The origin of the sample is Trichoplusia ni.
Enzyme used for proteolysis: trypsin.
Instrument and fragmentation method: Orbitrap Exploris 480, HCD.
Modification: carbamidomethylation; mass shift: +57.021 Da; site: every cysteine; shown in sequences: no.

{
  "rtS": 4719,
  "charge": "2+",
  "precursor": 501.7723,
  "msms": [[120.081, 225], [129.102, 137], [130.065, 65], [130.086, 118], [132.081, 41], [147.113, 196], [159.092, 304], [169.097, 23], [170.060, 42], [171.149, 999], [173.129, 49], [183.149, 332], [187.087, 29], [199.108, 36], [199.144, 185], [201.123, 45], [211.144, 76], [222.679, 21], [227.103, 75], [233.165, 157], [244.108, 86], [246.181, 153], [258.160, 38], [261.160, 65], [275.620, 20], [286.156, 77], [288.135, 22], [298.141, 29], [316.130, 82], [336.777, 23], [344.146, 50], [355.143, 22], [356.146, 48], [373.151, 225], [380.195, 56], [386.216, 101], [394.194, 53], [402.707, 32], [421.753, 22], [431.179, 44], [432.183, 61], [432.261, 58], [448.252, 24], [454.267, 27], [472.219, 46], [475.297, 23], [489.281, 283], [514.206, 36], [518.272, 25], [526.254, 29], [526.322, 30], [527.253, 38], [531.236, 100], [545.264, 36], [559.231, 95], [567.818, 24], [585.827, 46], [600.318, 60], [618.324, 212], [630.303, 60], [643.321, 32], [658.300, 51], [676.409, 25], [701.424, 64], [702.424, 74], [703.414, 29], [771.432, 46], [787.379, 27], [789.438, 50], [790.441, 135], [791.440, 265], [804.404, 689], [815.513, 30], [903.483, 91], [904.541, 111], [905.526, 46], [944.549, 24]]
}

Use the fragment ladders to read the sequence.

Precursor neutral mass is 1001.530 Da (m/z 501.7723, charge state 2+).

y series, read from the C-terminus, beginning at water plus a proton (19.018):
y1 147.113: +128.095 = K
y2 246.181: +99.068 = V
y3 432.261: +186.080 = W
y4 489.281: +57.020 = G
y5 618.324: +129.043 = E
y6 804.404: +186.080 = W
Mass difference, last y ion to MH+: 198.13 = tentatively V + V

Partial sequence: [198.13 Da]WEGWVK.

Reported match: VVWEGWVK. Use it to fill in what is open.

The gap of 198.13 is VV, calculated 198.137.
Its calculated mass is 1001.533 Da, and the precursor gives 1001.530.

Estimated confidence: almost certain, 99%
Fragment annotation: [(129.102, "y1-H2O"), (130.086, "y1-NH3"), (147.113, "y1"), (159.092, "immonium W"), (171.149, "a2"), (199.144, "b2"), (244.108, "int GW"), (246.181, "y2"), (258.160, "int VW-CO"), (286.156, "int VW"), (288.135, "int WE-CO"), (316.130, "int WE"), (373.151, "int WEG"), (394.194, "y6-NH3++"), (402.707, "y6++"), (432.261, "y3"), (472.219, "int VWEG"), (489.281, "y4"), (559.231, "int WEGW"), (600.318, "y5-H2O"), (618.324, "y5"), (787.379, "y6-NH3"), (804.404, "y6")]